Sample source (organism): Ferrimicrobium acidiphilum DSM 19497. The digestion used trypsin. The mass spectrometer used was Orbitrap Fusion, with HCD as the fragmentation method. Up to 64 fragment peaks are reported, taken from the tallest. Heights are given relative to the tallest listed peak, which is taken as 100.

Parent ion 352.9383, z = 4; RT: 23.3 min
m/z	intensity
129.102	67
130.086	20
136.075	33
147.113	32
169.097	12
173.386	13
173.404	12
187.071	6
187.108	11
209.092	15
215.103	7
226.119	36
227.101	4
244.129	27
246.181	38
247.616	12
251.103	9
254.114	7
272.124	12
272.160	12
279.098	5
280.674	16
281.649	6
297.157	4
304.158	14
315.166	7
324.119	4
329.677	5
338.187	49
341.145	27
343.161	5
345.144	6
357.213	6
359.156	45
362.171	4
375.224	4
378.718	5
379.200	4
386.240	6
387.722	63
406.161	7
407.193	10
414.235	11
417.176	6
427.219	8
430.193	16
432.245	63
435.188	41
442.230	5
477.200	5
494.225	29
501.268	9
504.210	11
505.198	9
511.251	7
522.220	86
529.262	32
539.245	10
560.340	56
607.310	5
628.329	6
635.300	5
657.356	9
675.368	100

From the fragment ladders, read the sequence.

The neutral mass is 1407.724 Da for the 4+ precursor at m/z 352.9383.

y ladder from the C-terminus, baseline water + proton = 19.018:
y1 147.113: +128.095 = K
y2 246.181: +99.068 = V
y3 375.224: +129.043 = E
y4 432.245: +57.021 = G
y5 560.340: +128.095 = K
y6 675.368: +115.028 = D
Subtracting the last y ion from MH+: 733.36 = an unassigned stretch

The b series is read from the N-terminus and starts from a proton (1.007):
b2 244.129: +243.122 = possibly D + K, or R + S
b3 359.156: +115.027 = D
b4 522.220: +163.064 = Y
b5 635.300: +113.080 = L/I

From b 635.300, y 675.368 and the neutral mass: 99.07 = V

Putting the steps together: <243.122>DYLVDKGEVK. This is not a full sequence. L is written for L/I.

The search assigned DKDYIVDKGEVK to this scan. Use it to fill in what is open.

243.122: DK, 243.122 by calculation
The peptide's calculated mass is 1407.725 Da.

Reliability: very strong, 99%
Interpreted peaks: 675.368 [y(6)], 522.220 [b(4)], 129.102 [y(1)-H2O], 387.722 [y(7) 2+], 432.245 [y(4)], 560.340 [y(5)], 338.187 [y(6) 2+], 359.156 [b(3)], 246.181 [y(2)], 226.119 [b(2)-H2O], 136.075 [imm Y], 147.113 [y(1)], 494.225 [a(4)], 244.129 [b(2)], 341.145 [b(3)-H2O], 130.086 [y(1)-NH3], 430.193 [int. DKGE], 280.674 [y(5) 2+], 272.160 [y(5)-NH3 2+], 414.235 [y(4)-H2O], 187.108 [int. VD-CO], 504.210 [b(4)-H2O], 407.193 [int. KDY], 657.356 [y(6)-H2O], 505.198 [b(4)-NH3], 251.103 [int. DY-CO], 215.103 [int. VD], 315.166 [int. KGE], 187.071 [int. GE], 357.213 [y(3)-H2O], 329.677 [y(6)-NH3 2+], 635.300 [b(5)], 607.310 [a(5)], 279.098 [int. DY], 378.718 [y(7)-H2O 2+], 297.157 [int. KGE-H2O], 227.101 [b(2)-NH3], 375.224 [y(3)]